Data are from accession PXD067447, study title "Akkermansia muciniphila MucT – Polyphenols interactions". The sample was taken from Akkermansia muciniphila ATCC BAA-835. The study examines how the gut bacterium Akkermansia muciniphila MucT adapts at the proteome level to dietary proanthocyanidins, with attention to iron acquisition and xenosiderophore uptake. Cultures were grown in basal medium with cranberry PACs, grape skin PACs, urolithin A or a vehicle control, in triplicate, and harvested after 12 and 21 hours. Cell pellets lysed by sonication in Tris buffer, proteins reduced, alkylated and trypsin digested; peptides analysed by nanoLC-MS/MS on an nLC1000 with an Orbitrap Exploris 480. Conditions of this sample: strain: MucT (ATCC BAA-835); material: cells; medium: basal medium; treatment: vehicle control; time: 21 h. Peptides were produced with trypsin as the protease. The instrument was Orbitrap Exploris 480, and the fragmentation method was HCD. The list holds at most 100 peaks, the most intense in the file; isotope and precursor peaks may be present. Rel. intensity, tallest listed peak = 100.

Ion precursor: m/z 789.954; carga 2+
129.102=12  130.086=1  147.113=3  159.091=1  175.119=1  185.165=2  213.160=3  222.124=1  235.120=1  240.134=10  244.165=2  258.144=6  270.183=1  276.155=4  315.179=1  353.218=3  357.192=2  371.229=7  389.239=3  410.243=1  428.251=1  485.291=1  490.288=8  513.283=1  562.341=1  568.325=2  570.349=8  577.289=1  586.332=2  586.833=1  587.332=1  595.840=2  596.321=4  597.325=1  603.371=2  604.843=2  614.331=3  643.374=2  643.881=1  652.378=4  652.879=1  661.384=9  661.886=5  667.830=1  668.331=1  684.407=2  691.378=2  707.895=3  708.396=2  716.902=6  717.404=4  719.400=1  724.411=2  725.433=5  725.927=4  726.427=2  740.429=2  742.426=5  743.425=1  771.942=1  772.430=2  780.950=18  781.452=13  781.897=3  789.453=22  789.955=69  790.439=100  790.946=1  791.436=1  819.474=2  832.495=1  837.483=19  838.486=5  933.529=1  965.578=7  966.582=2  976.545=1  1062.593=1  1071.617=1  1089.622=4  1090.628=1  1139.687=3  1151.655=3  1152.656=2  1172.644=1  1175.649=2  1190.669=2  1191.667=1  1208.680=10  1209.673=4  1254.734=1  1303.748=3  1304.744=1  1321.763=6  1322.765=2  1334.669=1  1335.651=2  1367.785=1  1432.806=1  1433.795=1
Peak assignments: 129.10 [y1-H2O], 130.09 [y1-NH3], 147.11 [y1], 159.09 [imm(W)], 235.12 [PH internal], 240.13 [b2-H2O], 258.14 [b2], 276.16 [y2], 315.18 [WK internal], 353.22 [b3-H2O], 357.19 [LGW internal], 371.23 [b3], 389.24 [y3], 410.24 [b4-H2O], 428.25 [b4], 485.29 [KLGW internal], 490.29 [y4], 586.33 [a5], 595.84 [b10 2+], 596.32 [b5-H2O], 597.33 [b5-H2O isotope], 603.37 [y5], 604.84 [y10 2+], 614.33 [b5], 643.37 [b11-H2O 2+], 643.88 [b11-H2O 2+ isotope], 652.38 [b11 2+], 652.88 [b11 2+ isotope], 661.38 [y11 2+], 661.89 [y11 2+ isotope], 691.38 [PHITLE internal], 707.90 [b12-H2O 2+], 708.40 [b12-H2O 2+ isotope], 716.90 [b12 2+], 717.40 [b12 2+ isotope], 724.41 [b6-H2O], 725.43 [y12 2+], 740.43 [y6], 742.43 [b6], 743.43 [b6 isotope], 780.95 [precursor-H2O 2+], 781.45 [precursor-H2O 2+ isotope], 789.96 [precursor 2+], 819.47 [y7-H2O], 837.48 [y7], 838.49 [y7 isotope], 965.58 [y8], 966.58 [y8 isotope], 976.55 [b8], 1071.62 [b9-H2O], 1089.62 [b9], 1090.63 [b9 isotope], 1151.66 [y9], 1152.66 [y9 isotope], 1190.67 [b10], 1191.67 [b10 isotope], 1208.68 [y10], 1209.67 [y10 isotope], 1303.75 [b11], 1304.74 [b11 isotope], 1321.76 [y11], 1322.77 [y11 isotope], 1432.81 [b12]
Best hit: EKLGWKPHITLEK
Conf.: high
Alternatives: none close
PTMs: none
Chemical formula: C74H119N19O19
Taxon: Akkermansia muciniphila